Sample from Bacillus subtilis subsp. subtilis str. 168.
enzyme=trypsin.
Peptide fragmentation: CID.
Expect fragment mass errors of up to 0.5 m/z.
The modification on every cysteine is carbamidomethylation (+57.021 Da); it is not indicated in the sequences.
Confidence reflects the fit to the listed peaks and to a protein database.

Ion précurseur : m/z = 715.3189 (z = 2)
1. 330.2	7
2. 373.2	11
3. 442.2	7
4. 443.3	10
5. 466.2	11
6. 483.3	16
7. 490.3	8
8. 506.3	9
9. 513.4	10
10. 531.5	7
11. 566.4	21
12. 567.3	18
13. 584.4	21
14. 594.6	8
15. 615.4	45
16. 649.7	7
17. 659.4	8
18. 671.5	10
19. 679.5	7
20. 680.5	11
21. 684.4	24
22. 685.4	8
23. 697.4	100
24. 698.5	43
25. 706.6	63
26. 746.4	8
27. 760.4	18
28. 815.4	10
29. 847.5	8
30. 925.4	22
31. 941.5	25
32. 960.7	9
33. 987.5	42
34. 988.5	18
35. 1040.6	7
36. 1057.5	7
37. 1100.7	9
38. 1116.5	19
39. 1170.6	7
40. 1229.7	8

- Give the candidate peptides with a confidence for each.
  AEIEGDMGDSHVGL [firm]

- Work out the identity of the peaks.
  443.3 is b4 | 483.3 is b5-NH3 | 615.4 is b6 or y12++ | 684.4 is y7 | 685.4 is y7 13C | 706.6 is p-H2O++ | 746.4 is b7 | 815.4 is y8 | 987.5 is y10 | 988.5 is y10 13C | 1116.5 is y11 | 1229.7 is y12